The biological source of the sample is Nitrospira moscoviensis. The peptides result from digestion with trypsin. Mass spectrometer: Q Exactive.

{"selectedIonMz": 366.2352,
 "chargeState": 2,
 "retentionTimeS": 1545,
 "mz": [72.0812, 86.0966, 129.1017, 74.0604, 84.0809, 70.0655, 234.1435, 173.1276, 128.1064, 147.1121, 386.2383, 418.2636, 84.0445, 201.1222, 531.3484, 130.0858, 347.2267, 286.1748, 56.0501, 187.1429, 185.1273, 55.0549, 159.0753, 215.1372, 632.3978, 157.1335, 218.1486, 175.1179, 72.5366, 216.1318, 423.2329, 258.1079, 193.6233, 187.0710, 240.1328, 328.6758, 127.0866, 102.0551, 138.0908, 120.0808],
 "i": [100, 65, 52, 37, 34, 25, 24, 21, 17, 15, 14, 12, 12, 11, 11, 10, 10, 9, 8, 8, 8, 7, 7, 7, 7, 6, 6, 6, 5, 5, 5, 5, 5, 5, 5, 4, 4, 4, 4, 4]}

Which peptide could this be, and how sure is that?
1. VTLALSK (99%)

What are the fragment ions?
mz,ion
72.08,V immonium
74.06,T immonium
84.08,K-17 immonium
86.10,L/I immonium
129.10,y1-18
130.09,y1-17
147.11,y1
157.13,internal LA-28
173.13,a2
185.13,internal LA
187.14,internal TL-28
201.12,b2
215.14,internal TL
216.13,y2-18
234.14,y2
286.17,internal TLA
347.23,y3
418.26,y4
531.35,y5
632.40,y6